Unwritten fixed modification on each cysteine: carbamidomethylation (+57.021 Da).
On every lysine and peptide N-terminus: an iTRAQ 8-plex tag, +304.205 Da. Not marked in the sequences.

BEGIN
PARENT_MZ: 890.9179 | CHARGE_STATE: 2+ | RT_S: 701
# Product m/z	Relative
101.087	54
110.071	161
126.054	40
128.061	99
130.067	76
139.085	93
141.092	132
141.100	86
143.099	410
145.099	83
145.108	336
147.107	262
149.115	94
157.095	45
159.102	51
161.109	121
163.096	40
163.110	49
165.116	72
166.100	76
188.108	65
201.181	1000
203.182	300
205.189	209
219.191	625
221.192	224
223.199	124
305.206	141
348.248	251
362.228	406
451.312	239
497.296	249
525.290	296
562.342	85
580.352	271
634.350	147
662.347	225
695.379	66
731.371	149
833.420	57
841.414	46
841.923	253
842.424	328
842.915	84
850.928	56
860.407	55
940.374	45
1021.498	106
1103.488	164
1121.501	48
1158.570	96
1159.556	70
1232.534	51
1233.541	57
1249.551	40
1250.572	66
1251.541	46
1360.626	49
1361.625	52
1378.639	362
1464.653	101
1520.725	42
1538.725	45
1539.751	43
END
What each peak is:
110.071	imm H
305.206	whole tag
362.228	b(1)
451.312	y(1)
497.296	a(2)
525.290	b(2)
562.342	y(2)-H2O
580.352	y(2)
634.350	a(3)
662.347	b(3)
695.379	y(3)
731.371	b(4)-H3PO4
841.923	precursor-H3PO4²⁺
842.424	precursor-H3PO4²⁺ isotope
860.407	b(5)-H3PO4
940.374	b(5)-H2O
1021.498	y(6)-H3PO4
1103.488	b(7)-H3PO4
1232.534	b(8)-H3PO4
1233.541	b(8)-H3PO4 isotope
Top candidate: GYHS(ph)EQDEK (confident)
Mods: phosphorylation on S4
Elemental formula: C59[13C]14H114N19[15N]2O28P
Theoretical neutral mass: 1779.8290 Da
Mass error: -4.4 ppm
Intensity explained: 36%
Measured neutral mass: 1779.821 Da
Order not shown by the fragments: S4-Q6

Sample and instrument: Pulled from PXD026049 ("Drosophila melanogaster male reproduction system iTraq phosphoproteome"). Material from Drosophila melanogaster was analysed. Recorded for this sample: material: male reproductive system (testis, accessory gland, ejaculatory duct, ejaculatory bulb); extract: TiO2 phosphopeptide enrichment; mixed conditions: Wolbachia wMel-infected and uninfected males, 3 replicates each. Digestion of the proteins employed trypsin. The instrument in this experiment was Q Exactive HF; ions were fragmented by HCD.